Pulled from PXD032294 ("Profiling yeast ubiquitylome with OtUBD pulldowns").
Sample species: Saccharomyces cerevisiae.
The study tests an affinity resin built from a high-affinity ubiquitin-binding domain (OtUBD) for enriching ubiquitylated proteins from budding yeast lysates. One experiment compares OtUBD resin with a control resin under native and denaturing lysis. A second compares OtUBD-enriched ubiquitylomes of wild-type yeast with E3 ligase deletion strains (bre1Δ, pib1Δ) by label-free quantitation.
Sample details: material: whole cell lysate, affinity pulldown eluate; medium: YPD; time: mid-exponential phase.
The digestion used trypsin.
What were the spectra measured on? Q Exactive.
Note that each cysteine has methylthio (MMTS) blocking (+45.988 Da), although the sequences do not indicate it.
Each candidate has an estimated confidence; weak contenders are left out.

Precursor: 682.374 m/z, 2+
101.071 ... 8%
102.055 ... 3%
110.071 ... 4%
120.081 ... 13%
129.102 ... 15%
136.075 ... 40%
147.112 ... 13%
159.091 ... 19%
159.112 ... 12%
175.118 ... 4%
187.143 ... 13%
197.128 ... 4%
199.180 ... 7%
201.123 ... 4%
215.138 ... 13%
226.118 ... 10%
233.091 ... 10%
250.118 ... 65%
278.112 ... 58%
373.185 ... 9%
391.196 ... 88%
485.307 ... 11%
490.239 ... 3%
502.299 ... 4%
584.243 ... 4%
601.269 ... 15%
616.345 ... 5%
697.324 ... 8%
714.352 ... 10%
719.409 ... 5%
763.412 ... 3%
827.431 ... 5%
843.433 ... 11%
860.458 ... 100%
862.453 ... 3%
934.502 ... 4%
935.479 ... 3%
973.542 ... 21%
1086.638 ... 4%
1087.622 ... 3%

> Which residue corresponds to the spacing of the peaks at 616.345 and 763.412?
Taking the difference yields 147.067, in agreement with phenylalanine (F), residue mass 147.068.

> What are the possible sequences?
NYIIPFNNQIK [high]

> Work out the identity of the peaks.
147.11  y1
502.30  y4
616.35  y5
763.41  y6
860.46  y7
973.54  y8
1086.64  y9
278.11  b2
391.20  b3
862.45  b7
129.10  y1-H2O
843.43  y7-NH3
373.19  b3-H2O
250.12  a2
601.27  int. PFNNQ
714.35  int. PFNNQI
101.07  imm. Q
120.08  imm. F
136.08  imm. Y

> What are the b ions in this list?
b2, b3 and b7.

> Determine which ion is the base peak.
At m/z 860.458 the ion is y7, which denotes the last 7 residues (PFNNQIK), charge 1+.

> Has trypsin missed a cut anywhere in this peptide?
None present.